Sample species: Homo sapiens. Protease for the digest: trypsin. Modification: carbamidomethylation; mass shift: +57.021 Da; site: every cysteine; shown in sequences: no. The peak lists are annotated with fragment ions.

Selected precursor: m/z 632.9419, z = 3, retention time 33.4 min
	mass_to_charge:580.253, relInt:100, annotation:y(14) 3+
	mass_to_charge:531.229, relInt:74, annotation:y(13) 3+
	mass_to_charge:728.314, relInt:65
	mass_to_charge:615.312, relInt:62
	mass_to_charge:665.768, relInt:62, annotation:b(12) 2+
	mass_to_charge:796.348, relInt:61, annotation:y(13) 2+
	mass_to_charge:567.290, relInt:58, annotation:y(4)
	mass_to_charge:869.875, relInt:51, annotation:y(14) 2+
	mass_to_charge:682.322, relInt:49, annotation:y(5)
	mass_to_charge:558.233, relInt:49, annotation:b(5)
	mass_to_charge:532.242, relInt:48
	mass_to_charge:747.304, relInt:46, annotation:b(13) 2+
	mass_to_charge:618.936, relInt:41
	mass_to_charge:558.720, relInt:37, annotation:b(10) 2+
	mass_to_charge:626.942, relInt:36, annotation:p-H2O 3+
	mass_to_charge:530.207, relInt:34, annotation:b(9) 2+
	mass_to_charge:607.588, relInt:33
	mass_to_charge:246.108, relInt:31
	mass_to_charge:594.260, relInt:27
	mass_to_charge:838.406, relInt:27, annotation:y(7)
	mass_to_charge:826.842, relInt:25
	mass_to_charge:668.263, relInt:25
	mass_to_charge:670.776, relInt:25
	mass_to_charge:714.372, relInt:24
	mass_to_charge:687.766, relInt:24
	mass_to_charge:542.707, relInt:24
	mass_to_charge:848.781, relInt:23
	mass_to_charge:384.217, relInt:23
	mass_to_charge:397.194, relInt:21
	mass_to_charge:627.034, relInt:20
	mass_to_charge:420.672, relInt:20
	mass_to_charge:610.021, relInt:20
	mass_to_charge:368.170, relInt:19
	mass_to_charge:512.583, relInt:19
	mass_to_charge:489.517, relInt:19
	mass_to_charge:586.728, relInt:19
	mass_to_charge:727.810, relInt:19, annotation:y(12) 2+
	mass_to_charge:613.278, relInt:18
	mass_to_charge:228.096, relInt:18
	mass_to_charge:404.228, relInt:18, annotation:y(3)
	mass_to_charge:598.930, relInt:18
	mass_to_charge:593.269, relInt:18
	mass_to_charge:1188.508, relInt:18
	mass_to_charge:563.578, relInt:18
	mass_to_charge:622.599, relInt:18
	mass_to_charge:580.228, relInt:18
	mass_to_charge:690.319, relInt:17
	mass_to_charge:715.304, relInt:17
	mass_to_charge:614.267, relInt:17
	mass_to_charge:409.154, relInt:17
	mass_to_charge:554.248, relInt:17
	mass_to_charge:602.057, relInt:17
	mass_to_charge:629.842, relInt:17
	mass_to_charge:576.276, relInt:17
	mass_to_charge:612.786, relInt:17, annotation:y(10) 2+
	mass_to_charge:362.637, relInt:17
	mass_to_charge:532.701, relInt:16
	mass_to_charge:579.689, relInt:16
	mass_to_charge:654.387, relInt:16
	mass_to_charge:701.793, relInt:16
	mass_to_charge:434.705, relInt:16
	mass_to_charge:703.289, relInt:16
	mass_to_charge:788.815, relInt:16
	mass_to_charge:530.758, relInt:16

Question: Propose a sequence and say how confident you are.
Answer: GTFHDDRDDGVDYWAK (99%)